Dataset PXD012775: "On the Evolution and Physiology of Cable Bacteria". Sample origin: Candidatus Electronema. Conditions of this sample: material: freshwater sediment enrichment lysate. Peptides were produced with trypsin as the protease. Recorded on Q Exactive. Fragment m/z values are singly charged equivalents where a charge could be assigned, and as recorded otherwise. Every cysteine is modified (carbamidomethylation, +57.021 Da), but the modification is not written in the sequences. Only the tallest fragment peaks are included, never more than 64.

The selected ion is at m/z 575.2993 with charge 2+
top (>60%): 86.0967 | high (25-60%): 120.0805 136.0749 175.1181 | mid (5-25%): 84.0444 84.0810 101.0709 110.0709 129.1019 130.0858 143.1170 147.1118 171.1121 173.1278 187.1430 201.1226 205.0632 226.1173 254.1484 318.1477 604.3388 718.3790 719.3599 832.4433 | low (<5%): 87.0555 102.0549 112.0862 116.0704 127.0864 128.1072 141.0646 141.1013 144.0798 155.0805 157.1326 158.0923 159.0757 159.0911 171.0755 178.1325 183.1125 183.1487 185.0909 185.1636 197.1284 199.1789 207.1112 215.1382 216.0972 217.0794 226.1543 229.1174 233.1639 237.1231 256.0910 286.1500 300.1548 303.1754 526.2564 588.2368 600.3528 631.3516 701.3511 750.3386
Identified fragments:
m/z 86.10: imm. L/I
m/z 175.12: y1
m/z 832.44: y7
m/z 205.06: b2
m/z 318.15: b3
m/z 84.04: imm. Q-NH3
m/z 719.36: y6
m/z 254.15: b3-CH4SO
m/z 101.07: imm. Q
m/z 604.34: y5
m/z 141.06: b2-CH4SO
m/z 701.35: y6-H2O
m/z 286.15: y2-NH3
m/z 158.09: y1-NH3
m/z 303.18: y2
m/z 112.09: imm. R-NH3
What it could be:
1. M(ox)GLLDTTVQR | 99%
Mods: oxidation on M1
Elemental formula: C47H84N14O17S
Theoretical neutral mass: 1148.5860 Da
Bond coverage: 6 of 9
Neutral mass: 1148.584 Da
Order not fixed by the main ion series: M1-G2, T6-V8